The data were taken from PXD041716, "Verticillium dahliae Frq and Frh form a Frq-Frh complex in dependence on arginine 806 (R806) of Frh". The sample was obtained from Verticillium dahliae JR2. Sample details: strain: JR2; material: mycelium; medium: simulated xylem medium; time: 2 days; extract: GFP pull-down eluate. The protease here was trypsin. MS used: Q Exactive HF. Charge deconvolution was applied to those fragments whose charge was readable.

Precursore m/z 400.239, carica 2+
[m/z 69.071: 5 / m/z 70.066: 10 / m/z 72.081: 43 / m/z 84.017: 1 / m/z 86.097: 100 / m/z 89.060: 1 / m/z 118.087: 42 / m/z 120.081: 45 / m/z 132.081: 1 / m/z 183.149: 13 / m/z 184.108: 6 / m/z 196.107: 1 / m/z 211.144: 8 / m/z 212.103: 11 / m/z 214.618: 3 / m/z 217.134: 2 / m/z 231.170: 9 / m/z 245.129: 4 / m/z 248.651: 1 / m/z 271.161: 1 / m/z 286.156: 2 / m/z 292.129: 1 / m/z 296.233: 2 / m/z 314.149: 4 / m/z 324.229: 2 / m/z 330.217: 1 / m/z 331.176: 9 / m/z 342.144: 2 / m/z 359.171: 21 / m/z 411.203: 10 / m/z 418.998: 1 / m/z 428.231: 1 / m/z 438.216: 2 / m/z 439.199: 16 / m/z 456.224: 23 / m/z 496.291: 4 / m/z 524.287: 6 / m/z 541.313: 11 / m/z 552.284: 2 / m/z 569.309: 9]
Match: [+57.0215]-GPFPIIV, 55%
Observed mass: 798.463 Da
Explained peaks: 118.09 (y1), 231.17 (y2), 212.10 (b2), 359.17 (b3), 456.22 (b4), 569.31 (b5), 438.22 (b4-H2O), 184.11 (a2), 331.18 (a3), 428.23 (a4), 541.31 (a5), 183.15 (internal PI-CO), 211.14 (internal PI), 217.13 (internal PF-CO), 245.13 (internal PF), 324.23 (internal PII), 70.07 (P immonium), 72.08 (V immonium), 86.10 (L/I immonium), 120.08 (F immonium)